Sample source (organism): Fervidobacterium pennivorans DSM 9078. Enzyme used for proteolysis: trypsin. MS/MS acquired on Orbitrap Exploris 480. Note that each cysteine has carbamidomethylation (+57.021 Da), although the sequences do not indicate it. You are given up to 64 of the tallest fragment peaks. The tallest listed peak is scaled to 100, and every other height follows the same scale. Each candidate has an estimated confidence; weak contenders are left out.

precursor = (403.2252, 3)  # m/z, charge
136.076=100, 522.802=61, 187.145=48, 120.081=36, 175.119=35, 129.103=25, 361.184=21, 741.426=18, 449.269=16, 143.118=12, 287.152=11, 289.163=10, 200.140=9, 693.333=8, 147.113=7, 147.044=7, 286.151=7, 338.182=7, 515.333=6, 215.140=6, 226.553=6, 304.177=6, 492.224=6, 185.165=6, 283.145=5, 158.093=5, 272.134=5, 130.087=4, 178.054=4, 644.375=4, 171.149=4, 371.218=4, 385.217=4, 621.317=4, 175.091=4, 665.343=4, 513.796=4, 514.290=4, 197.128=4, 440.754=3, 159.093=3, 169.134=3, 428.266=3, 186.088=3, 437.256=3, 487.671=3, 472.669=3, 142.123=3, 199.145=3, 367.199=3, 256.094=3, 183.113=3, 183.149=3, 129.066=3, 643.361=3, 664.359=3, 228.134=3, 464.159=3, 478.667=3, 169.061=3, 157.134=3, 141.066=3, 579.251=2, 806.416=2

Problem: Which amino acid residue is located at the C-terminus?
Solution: It is arginine (R).

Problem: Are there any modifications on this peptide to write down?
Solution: Negative.

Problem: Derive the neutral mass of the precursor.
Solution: The value is 1206.654 Da, the product of (m/z − 1.00728) and 3.

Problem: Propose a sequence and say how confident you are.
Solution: YFRPELINR - 0.99

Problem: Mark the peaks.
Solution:
* 120.081 = imm. F
* 136.076 = imm. Y
* 158.093 = y(1)-NH3
* 175.119 = y(1)
* 200.140 = internal IN-CO
* 228.134 = internal IN
* 272.134 = y(2)-NH3
* 283.145 = a(2)
* 289.163 = y(2)
* 304.177 = internal FR
* 371.218 = y(6)^2
* 385.217 = y(3)-NH3
* 440.754 = y(7)-NH3^2
* 449.269 = y(7)^2
* 513.796 = y(8)-H2O^2
* 514.290 = y(8)-NH3^2
* 515.333 = y(4)
* 522.802 = y(8)^2
* 644.375 = y(5)
* 665.343 = a(5)
* 693.333 = b(5)
* 741.426 = y(6)
* 806.416 = b(6)

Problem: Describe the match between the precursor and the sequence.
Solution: Expected m/z 403.2243; deviation +2.3 ppm.

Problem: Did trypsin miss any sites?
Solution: Zero missed sites.